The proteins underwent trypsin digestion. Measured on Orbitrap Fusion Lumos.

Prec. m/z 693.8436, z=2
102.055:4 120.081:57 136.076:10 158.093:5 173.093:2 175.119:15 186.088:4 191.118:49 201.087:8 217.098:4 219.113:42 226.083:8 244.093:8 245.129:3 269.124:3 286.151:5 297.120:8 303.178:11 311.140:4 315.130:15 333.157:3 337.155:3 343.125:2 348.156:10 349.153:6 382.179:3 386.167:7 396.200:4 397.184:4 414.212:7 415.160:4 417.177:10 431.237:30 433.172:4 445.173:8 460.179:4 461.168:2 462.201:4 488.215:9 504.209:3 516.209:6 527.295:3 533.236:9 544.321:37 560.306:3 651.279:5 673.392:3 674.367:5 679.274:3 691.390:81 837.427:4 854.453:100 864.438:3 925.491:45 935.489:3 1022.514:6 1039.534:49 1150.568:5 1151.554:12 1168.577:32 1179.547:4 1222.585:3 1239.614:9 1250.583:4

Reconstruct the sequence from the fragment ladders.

The precursor at m/z 693.8436, charge 2+, has a neutral mass of 1385.673 Da.

From a start of water plus a proton (19.018), the y ions read from the C-terminal end:
y1 175.119: +156.101 = R
y2 303.178: +128.059 = Q
y3 431.237: +128.059 = Q
y4 544.321: +113.084 = L/I
y5 691.390: +147.069 = F
y6 854.453: +163.063 = Y
y7 925.491: +71.038 = A
y8 1039.534: +114.043 = N
y9 1168.577: +129.043 = E
y10 1239.614: +71.037 = A
Step from the last y ion to MH+: 147.07 = F

Series: b; read from: N-terminus; start: a proton (1.007):
b2 219.113: +218.106 = a mass that would fit A + F
b3 348.156: +129.043 = E
b4 462.201: +114.045 = N
b5 533.236: +71.035 = A

The matching peptide is FAENAYFIQQR; 1385.673 Da is its calculated mass. The mass differences alone cannot distinguish L from I.

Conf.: firm
Fragment matches: 175.119 (y1 +R), 303.178 (y2 +Q), 431.237 (y3 +Q), 544.321 (y4 +I), 691.390 (y5 +F), 854.453 (y6 +Y), 925.491 (y7 +A), 1039.534 (y8 +N), 1168.577 (y9 +E), 1239.614 (y10 +A), 219.113 (b2 +FA), 348.156 (b3 +E), 462.201 (b4 +N), 533.236 (b5 +A), 158.093 (y1-NH3), 286.151 (y2-NH3), 414.212 (y3-NH3), 527.295 (y4-NH3), 674.367 (y5-NH3), 837.427 (y6-NH3), 1022.514 (y8-NH3), 1150.568 (y9-H2O), 1151.554 (y9-NH3), 1222.585 (y10-NH3), 445.173 (b4-NH3), 516.209 (b5-NH3), 679.274 (b6-NH3), 191.118 (a2), 173.093 (int(AE-CO)), 186.088 (int(NA)), 201.087 (int(AE)), 226.083 (int(EN-H2O)), 244.093 (int(EN)), 297.120 (int(AEN-H2O)), 311.140 (int(YF)), 315.130 (int(AEN)), 349.153 (int(NAY)), 382.179 (int(AYF)), 386.167 (int(AENA)), 102.055 (imm. E), 120.081 (imm. F), 136.076 (imm. Y)